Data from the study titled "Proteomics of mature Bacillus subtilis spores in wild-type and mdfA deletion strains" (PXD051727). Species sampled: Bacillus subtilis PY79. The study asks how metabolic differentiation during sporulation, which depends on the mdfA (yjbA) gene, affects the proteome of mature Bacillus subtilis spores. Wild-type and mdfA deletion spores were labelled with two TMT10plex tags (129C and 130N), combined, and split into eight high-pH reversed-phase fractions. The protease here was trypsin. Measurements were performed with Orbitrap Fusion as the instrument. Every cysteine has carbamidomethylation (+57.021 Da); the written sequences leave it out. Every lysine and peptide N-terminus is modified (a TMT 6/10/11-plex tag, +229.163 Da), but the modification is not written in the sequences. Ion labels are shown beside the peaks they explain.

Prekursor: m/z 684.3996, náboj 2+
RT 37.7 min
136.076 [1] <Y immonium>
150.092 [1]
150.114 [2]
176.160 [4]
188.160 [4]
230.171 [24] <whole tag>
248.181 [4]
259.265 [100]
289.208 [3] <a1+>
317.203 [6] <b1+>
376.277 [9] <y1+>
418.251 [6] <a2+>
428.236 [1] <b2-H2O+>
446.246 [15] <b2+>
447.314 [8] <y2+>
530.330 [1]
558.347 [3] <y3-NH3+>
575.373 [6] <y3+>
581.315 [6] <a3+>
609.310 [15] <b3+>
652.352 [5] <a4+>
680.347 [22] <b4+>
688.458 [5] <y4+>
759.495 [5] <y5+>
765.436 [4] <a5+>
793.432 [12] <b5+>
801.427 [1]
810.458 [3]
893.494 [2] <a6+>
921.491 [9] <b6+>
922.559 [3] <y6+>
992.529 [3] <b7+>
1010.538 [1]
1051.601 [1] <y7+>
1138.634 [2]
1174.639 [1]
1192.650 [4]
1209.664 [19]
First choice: SEYALQAK, probability 99%
Modified residues: only the fixed ones; Theoretical neutral mass: 1366.7862 Da; Precursor mass error: -1.1 ppm; Cleavages seen: 7 of 7; From protein: Bifunctional protein GlmU (glmU, A0A6M4JBW5); Observed mass: 1366.785 Da; Residues the ladder does not order: none